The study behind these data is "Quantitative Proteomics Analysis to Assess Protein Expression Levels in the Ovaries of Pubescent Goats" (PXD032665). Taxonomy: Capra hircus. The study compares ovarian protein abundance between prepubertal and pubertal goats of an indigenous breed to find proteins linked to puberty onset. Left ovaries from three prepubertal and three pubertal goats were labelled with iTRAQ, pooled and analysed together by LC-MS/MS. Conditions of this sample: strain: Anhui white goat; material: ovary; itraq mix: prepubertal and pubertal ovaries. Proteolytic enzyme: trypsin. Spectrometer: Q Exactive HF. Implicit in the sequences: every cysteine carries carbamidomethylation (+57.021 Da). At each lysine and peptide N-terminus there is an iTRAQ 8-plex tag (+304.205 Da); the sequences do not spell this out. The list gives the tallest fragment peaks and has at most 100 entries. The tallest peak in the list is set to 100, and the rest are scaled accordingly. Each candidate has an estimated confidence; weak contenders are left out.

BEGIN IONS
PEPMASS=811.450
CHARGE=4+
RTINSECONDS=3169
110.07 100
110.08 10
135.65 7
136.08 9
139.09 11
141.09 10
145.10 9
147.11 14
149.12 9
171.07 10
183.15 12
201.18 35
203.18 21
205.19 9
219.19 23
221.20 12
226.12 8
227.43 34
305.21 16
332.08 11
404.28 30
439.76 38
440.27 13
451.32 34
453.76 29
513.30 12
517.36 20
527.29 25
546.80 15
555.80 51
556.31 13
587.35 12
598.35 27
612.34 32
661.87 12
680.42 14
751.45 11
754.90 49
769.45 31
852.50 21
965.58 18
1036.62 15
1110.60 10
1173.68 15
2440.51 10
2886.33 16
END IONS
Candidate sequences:
1) VIHDHFGIVEGLM[+15.9949]TTVHAITATQK (prob. 0.99)
Modified residues: oxidation on M13 | Chemical formula: C131[13C]14H236N38[15N]2O41S | Monoisotopic mass: 3241.7743 Da | Explained intensity: 58% | Observed mass: 3241.771 Da | Stretches of unproven order: H3-D4, E10-G11, L12-V16, T22-Q23
Fragment ions: immonium H 110.07, b7^2 555.80, b11^2 754.90, y1 451.32, b8^2 612.34, b4 769.45, b1 404.28, b5^2 453.76, b6^2 527.29, y5 852.50, b2 517.36, y6 965.58, b7-H2O^2 546.80, y8 1173.68, y7 1036.62, y3 680.42, b9^2 661.87, y8^2 587.35, y4 751.45, b7 1110.60